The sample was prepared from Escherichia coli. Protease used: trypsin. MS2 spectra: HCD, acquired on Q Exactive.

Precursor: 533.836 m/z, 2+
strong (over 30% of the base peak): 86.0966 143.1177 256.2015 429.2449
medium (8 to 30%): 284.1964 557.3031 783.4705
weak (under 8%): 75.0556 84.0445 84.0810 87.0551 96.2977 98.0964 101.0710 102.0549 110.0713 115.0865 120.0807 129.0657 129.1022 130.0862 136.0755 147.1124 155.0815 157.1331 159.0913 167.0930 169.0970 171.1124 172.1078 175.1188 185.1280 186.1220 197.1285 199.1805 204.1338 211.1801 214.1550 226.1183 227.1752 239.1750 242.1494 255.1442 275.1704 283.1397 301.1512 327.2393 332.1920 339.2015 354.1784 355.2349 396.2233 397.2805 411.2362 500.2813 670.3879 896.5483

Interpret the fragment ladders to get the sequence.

The neutral mass calculated from the precursor m/z 533.836 and charge 2+ is 1065.657 Da.

y ladder (C-terminus first), start = water + proton (19.018):
y1 147.1124: +128.0946 = K
y2 204.1338: +57.0214 = G
y3 275.1704: +71.0366 = A
y4 332.1920: +57.0216 = G
y5 429.2449: +97.0529 = P
y6 500.2813: +71.0364 = A
y7 557.3031: +57.0218 = G
y8 670.3879: +113.0848 = L/I
y9 783.4705: +113.0826 = L/I
y10 896.5483: +113.0778 = L/I
Final y -> MH+: 170.12 = L/I with the terminal +57.02

Stepping through the b ions from the N-terminus, beginning from a proton (1.007):
b1 171.1124: +170.1051 = L/I with the terminal +57.02
b2 284.1964: +113.0840 = L/I
b3 397.2805: +113.0841 = L/I

The peptide matched here is (+57.02)-IILLGAPGAGK; its mass is calculated as 1065.655 Da. The ladders do not distinguish L from I.

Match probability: 90%
Ion assignments:
y1 +K	147.1124
y2 +G	204.1338
y3 +A	275.1704
y4 +G	332.1920
y5 +P	429.2449
y6 +A	500.2813
y7 +G	557.3031
y8 +L	670.3879
y9 +L	783.4705
y10 +I	896.5483
b1 +(+57.02)-I	171.1124
b2 +I	284.1964
b3 +L	397.2805
y1-H2O	129.1022
y1-NH3	130.0862
y2-H2O	186.1220
a1	143.1177
a2	256.2015
internal-GA-CO	101.0710
internal-GA	129.0657
internal-PG	155.0815
internal-AP	169.0970
internal-IL-CO	199.1805
internal-GAP	226.1183
internal-IL	227.1752
internal-LGA	242.1494
internal-GAPG	283.1397
internal-LGAP	339.2015
internal-LLGA	355.2349
K-NH3 immonium	84.0810
L/I immonium	86.0966